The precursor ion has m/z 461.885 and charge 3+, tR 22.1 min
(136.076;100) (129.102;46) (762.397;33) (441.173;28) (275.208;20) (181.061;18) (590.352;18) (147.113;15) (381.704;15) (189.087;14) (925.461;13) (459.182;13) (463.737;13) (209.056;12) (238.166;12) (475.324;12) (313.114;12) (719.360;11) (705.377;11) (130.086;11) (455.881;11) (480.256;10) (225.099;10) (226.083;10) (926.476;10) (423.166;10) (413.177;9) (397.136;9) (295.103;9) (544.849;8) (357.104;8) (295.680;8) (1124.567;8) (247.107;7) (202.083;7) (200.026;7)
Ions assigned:
| m/z | ion |
|---|---|
| 147.11 | y1 |
| 275.21 | y2 |
| 475.32 | y4 |
| 238.17 | y4^2 |
| 590.35 | y5 |
| 295.68 | y5^2 |
| 705.38 | y6 |
| 762.40 | y7 |
| 381.70 | y7^2 |
| 925.46 | y8 |
| 459.18 | b4 |
| 129.10 | y1-H2O |
| 130.09 | y1-NH3 |
| 225.10 | b2-H2O |
| 226.08 | b2-NH3 |
| 313.11 | b3-NH3 |
| 441.17 | b4-H2O |
| 455.88 | precursor-H2O^3 |
| 202.08 | int NS |
| 136.08 | Imm-Y |
ID: QNSEYGDDSIKK, probability 99%
Modified residues: none
Calculated monoisotopic mass: 1382.6314 Da
Intensity explained: 71%
Species: Homo sapiens
Measured neutral mass: 1382.633 Da
Specificity: one end was not made by the enzyme

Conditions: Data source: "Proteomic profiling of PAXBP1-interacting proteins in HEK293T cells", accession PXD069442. Organism: Homo sapiens. Protein cleavage by trypsin. Fragmentation by HCD; spectra measured on Orbitrap Fusion.